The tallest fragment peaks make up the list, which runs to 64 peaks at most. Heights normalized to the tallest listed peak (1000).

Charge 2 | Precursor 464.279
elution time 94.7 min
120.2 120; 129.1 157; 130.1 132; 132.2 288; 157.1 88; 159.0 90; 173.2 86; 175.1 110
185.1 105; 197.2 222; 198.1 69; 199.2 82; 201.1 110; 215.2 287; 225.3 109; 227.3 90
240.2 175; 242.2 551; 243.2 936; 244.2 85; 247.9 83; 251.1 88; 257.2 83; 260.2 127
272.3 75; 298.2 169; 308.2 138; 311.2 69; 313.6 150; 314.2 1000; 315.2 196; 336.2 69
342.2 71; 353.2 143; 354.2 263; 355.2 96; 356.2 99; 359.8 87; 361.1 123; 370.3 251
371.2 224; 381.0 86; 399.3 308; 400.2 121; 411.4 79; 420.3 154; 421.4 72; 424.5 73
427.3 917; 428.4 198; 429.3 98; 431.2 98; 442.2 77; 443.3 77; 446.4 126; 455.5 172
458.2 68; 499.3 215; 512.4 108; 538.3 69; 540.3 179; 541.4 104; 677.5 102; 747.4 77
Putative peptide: IEALIQQL 99%
Formula: C42H74N10O13 | Cleavage: one end was not made by the enzyme | Stretches of unproven order: I1-E2
Assigned peaks:
- 132.2: y1
- 215.2: a2
- 242.2: y2-H2O
- 243.2: b2
- 260.2: y2
- 314.2: b3
- 427.3: b4
- 428.4: b4 M+1
- 455.5: precursor-H2O++
- 540.3: b5

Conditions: The sample was digested using trypsin. Instrument: Orbitrap Fusion; fragmentation: HCD. MS2 resolution: low (0.5 m/z tolerance).